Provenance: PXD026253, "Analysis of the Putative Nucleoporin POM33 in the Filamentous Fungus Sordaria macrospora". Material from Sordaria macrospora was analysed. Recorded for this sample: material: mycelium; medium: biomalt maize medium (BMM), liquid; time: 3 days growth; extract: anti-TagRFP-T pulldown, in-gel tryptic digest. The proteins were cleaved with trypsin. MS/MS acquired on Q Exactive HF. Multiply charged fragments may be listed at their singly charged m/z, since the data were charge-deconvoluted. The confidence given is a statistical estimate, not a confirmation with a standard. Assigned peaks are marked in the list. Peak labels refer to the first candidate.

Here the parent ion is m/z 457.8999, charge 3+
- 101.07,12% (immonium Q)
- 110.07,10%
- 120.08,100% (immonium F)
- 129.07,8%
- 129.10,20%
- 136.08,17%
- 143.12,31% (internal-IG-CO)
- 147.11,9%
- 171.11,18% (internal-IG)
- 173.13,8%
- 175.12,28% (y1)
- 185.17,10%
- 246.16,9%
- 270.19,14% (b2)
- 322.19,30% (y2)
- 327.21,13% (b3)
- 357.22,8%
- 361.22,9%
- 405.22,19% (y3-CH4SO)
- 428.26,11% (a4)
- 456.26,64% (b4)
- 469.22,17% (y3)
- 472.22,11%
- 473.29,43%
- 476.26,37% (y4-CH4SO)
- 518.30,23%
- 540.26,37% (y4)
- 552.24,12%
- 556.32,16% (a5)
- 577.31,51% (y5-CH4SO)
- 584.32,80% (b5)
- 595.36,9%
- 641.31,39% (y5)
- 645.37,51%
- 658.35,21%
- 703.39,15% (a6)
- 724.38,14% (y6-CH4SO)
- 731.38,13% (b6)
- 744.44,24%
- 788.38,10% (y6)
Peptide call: RIGEQFTAM(ox)FR, probability 0.99
Formula: C60H94N18O17S
Theoretical neutral mass: 1370.6765 Da
Precursor mass error: +1.0 ppm
Explained intensity: 69%
Bond coverage: 9 of 10
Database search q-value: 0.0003
Precursor neutral mass: 1370.678 Da